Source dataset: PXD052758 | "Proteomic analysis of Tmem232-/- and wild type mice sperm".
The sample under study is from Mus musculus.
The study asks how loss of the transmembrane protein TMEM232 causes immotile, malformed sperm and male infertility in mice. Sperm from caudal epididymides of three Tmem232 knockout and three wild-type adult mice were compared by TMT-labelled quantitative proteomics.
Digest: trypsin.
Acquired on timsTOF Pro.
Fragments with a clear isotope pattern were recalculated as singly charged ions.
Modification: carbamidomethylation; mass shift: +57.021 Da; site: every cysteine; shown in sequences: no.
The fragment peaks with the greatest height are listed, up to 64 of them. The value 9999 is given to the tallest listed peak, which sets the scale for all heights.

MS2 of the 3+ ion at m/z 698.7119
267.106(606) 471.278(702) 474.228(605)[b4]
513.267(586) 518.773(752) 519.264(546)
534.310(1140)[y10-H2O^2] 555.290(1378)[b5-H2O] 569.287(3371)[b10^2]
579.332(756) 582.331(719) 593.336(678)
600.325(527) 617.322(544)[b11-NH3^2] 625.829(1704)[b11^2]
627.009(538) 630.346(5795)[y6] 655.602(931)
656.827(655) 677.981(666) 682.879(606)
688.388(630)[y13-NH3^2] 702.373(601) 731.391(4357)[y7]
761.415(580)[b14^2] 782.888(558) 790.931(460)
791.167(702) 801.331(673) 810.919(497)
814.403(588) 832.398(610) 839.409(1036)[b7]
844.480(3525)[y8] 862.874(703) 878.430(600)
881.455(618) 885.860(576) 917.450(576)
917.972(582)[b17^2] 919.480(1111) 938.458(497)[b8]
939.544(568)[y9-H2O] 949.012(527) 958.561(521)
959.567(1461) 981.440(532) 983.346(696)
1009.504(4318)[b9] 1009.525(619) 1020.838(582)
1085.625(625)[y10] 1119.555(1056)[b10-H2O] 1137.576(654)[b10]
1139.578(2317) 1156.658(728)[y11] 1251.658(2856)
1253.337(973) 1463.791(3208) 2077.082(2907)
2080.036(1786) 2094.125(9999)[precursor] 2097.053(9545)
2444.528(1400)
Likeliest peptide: TPFQVEHVAQLLTGSPELK
Confidence in the match: 0.99
Not ruled out: nothing close
Mods: none
Mass error: -0.9 ppm
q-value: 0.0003
From protein: m7GpppX diphosphatase (Dcps, Q9DAR7)
Location: 86-104
Organism: Mus musculus
Residues the ladder does not order: T1-Q4, V5-H7, S15-E17, L18-K19